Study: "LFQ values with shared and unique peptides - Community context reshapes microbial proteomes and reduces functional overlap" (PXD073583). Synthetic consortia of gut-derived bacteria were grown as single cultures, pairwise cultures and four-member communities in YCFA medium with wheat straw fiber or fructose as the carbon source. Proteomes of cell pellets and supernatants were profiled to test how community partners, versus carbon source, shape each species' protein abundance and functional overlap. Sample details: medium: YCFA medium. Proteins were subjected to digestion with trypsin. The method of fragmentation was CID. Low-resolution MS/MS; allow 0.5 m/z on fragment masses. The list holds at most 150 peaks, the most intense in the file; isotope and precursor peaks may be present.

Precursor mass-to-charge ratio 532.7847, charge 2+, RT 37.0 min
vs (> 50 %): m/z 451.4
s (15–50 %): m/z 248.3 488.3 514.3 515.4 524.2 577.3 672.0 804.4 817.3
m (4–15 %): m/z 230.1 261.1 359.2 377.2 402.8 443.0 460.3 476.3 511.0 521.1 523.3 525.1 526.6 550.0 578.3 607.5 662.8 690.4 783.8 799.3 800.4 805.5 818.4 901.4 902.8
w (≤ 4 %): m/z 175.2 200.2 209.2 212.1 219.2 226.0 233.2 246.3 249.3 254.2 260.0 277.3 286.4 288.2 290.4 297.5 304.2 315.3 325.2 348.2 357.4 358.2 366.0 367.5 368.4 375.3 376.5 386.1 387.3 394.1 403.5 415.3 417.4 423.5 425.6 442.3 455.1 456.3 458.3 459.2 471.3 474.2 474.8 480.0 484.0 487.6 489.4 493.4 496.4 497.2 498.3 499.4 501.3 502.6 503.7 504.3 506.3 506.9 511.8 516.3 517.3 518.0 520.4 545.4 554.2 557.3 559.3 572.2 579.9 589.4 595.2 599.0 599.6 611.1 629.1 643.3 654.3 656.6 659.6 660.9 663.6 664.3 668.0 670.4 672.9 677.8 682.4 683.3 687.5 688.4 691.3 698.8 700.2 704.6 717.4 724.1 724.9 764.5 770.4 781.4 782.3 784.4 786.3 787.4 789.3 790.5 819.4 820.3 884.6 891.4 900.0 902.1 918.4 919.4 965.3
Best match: YPNITVETK - 99%
Modified residues: none
Formula: C48H77N11O16
Monoisotopic mass: 1063.5550 Da
Precursor mass error: -0.1 ppm
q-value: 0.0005
From protein: Multiple sugar transport system substrate-binding protein (SAMN02745229_01490, A0A1M5YHI3)
Organism: Butyrivibrio fibrisolvens
Precursor neutral mass: 1063.555 Da
Order taken from the database: T8-K9
Assignments: 451.4 -> y8^2, 524.2 -> precursor-H2O^2, 804.4 -> y7, 577.3 -> y5, 817.3 -> b7, 248.3 -> y2, 488.3 -> b4, 901.4 -> y8 or b8-NH3, 261.1 -> b2, 818.4 -> b7 13C, 690.4 -> y6, 805.5 -> y7 13C, 799.3 -> b7-H2O, 460.3 -> a4, 578.3 -> y5 13C, 476.3 -> y4, 359.2 -> y3-H2O, 377.2 -> y3, 233.2 -> a2, 489.4 -> b4 13C, 375.3 -> b3, 691.3 -> y6 13C, 471.3 -> b4-NH3, 688.4 -> b6, 589.4 -> b5, 572.2 -> b5-NH3